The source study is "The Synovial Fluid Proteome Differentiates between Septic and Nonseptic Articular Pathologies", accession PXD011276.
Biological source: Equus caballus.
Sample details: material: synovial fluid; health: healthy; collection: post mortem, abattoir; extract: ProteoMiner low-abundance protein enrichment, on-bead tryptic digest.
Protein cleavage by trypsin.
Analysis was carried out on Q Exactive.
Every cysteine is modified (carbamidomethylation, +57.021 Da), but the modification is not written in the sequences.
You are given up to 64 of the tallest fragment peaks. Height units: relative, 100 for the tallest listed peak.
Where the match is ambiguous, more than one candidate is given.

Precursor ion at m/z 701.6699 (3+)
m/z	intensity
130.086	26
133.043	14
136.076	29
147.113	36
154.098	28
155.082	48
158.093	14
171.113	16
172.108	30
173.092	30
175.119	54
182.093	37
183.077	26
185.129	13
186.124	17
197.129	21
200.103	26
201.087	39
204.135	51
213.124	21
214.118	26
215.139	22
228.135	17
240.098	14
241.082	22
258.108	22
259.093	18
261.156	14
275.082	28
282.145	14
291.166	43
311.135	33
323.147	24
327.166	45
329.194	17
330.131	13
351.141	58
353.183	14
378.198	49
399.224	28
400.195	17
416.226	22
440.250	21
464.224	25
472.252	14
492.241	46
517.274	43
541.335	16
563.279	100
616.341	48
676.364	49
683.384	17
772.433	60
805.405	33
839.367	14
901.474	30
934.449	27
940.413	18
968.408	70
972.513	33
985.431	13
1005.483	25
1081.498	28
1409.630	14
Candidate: QAQQERDELAEEIANSSGK
Confidence: 99%
Modified residues: none; Elemental formula: C84H139N27O36; Calculated monoisotopic mass: 2101.9876 Da; Intensity explained: 52%; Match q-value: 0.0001; Protein match: Myosin-9 (MYH9, F6X485); Protein's organism: Equus caballus
Fragment assignments:
147.11	y1+
204.14	y2+
291.17	y3+
378.20	y4+
492.24	y5+
563.28	y6+
282.15	y6++
676.36	y7+
805.41	y8+
934.45	y9+
1005.48	y10+
200.10	b2+
985.43	b8+
130.09	y1-NH3+
186.12	y2-H2O+
182.09	b2-H2O+
183.08	b2-NH3+
311.14	b3-NH3+
839.37	b7-NH3+
968.41	b8-NH3+
1081.50	b9-NH3+
1409.63	b12-H2O+
172.11	a2+
173.09	int AE-CO
185.13	int LA
201.09	int AE
240.10	int QE-H2O
241.08	int EE-H2O
258.11	int QE
259.09	int EE
330.13	int AEE
Another precursor seems to contribute: RQDSCKGDSGGPLVCGGVAEGVVTSGPR [z=4] - y1+ 175.12, y3+ 329.19, b3+ 400.20, y4+ 416.23, y5+ 517.27, y6+ 616.34, y8+ 772.43, y9+ 901.47, y10+ 972.51